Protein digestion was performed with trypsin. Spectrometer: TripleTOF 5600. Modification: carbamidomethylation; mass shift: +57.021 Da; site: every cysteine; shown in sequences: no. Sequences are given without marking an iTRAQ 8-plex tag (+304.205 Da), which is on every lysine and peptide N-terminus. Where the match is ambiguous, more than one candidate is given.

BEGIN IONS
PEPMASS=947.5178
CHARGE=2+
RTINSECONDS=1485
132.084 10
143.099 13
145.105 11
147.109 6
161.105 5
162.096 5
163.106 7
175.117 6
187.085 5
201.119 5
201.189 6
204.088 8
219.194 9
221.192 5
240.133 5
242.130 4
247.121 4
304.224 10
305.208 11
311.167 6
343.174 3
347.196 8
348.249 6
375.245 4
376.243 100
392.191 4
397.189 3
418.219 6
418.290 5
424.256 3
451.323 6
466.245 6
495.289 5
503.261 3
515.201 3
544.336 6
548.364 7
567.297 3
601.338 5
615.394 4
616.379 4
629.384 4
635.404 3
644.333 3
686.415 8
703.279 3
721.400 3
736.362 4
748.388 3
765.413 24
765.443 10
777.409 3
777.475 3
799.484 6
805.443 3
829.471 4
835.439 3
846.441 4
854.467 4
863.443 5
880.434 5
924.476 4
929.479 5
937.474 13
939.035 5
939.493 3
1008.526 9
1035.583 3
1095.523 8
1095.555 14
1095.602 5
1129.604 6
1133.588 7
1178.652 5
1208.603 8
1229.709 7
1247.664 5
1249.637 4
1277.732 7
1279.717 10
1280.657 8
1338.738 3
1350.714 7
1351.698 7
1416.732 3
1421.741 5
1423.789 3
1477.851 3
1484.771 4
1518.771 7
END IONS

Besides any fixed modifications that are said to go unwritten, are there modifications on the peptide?
No, there is none to report.

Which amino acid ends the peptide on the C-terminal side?
That is arginine (R).

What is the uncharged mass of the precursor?
Using (m/z − 1.00728) × 2, the mass is 1893.021 Da.

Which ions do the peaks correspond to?
175.117 -> y1, 466.245 -> y4, 567.297 -> y5, 765.413 -> y7, 937.474 -> y9, 1008.526 -> y10, 1095.555 -> y11, 1208.603 -> y12, 1350.714 -> y14, 1421.741 -> y15, 1518.771 -> y16, 376.243 -> b1, 544.336 -> b3, 686.415 -> b5, 799.484 -> b6, 1129.604 -> b10, 392.191 -> y3-NH3, 748.388 -> y7-NH3, 348.249 -> a1, 240.133 -> internal-PAA, 424.256 -> internal-PAAAI

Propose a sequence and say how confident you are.
APAAAISAGDVVTGYAR (0.99)

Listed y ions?
y1, y4, y5, y7, y9, y10, y11, y12, y14, y15 and y16.

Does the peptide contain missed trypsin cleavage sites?
None.

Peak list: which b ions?
b1, b3, b5, b6 and b10.